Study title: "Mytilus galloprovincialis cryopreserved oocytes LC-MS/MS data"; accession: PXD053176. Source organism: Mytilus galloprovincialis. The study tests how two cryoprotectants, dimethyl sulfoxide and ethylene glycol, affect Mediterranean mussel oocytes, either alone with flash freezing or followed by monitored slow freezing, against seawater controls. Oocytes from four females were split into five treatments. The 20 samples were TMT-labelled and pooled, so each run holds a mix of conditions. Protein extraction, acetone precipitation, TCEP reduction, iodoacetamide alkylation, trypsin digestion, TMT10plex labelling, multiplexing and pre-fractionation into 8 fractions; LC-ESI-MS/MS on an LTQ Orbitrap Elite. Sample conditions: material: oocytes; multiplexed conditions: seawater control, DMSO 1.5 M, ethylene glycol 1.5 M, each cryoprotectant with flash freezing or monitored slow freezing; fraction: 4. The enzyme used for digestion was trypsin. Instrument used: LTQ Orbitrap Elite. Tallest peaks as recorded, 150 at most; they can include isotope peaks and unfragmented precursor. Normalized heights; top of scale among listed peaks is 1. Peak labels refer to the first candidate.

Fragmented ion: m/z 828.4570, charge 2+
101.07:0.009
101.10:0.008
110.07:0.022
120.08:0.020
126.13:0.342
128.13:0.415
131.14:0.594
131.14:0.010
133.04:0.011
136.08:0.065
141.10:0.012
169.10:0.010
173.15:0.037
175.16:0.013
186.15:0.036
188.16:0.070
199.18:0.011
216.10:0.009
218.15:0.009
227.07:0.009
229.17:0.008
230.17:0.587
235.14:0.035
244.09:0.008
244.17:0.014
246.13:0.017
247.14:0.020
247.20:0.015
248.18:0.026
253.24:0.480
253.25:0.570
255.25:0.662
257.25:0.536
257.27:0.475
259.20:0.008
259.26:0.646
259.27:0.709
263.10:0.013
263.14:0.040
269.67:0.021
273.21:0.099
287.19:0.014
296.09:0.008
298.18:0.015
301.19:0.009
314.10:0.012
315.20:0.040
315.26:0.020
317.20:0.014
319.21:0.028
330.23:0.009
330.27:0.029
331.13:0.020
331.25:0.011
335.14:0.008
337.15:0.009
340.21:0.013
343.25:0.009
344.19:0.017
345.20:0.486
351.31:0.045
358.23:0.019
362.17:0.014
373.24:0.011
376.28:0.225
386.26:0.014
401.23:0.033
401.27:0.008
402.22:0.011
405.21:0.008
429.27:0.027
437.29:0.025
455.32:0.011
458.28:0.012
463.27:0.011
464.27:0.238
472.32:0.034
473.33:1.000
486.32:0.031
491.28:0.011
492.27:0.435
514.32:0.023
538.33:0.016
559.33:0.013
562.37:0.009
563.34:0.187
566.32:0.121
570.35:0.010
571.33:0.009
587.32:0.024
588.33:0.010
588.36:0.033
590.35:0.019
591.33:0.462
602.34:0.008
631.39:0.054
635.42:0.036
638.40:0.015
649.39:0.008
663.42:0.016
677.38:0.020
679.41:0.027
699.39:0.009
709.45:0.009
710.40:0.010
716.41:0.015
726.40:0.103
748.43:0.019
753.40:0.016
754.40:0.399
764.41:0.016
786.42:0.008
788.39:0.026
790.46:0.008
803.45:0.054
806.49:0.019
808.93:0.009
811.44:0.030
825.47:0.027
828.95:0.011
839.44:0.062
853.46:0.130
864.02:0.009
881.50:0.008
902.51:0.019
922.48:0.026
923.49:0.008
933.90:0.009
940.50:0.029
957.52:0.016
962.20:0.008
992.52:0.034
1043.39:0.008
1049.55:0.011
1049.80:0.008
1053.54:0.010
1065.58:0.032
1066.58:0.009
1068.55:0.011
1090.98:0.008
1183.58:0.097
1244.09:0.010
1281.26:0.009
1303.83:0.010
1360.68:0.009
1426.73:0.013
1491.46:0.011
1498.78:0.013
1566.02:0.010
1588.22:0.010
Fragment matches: 376.28 (y1 +K[+229.1629]), 473.33 (y2 +P), 588.36 (y3 +D), 716.41 (y4 +Q), 803.45 (y5 +S), 902.51 (y6 +V), 1065.58 (y7 +Y), 345.20 (b1 +[+229.1629]-D), 492.27 (b2 +F), 591.33 (b3 +V), 754.40 (b4 +Y), 853.46 (b5 +V), 940.50 (b6 +S), 1068.55 (b7 +Q), 1183.58 (b8 +D), 455.32 (y2-H2O), 570.35 (y3-H2O), 571.33 (y3-NH3), 699.39 (y4-NH3), 786.42 (y5-NH3), 922.48 (b6-H2O), 317.20 (a1), 464.27 (a2), 563.34 (a3), 726.40 (a4), 825.47 (a5), 331.13 (internal SQD), 101.07 (imm Q), 120.08 (imm F), 136.08 (imm Y), 230.17 (tag ion), 126.13 (tag reporter), 128.13 (tag reporter), 131.14 (tag reporter), 131.14 (tag reporter), 923.49 (b6-H2O iso1)
Proposed peptides:
- [+229.1629]-DFVYVSQDPK[+229.1629] (99%)
Mods: a TMT 6/10/11-plex tag on the N-terminus and a TMT 6/10/11-plex tag on K10
Explained intensity: 50%
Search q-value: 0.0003
Protein: acetyl-CoA C-acyltransferase (MGAL_10B049419, A0A8B6C1E9)
Protein positions: 95-104
Protein's organism: Mytilus galloprovincialis
Observed mass: 1654.899 Da
Residues the ladder does not order: none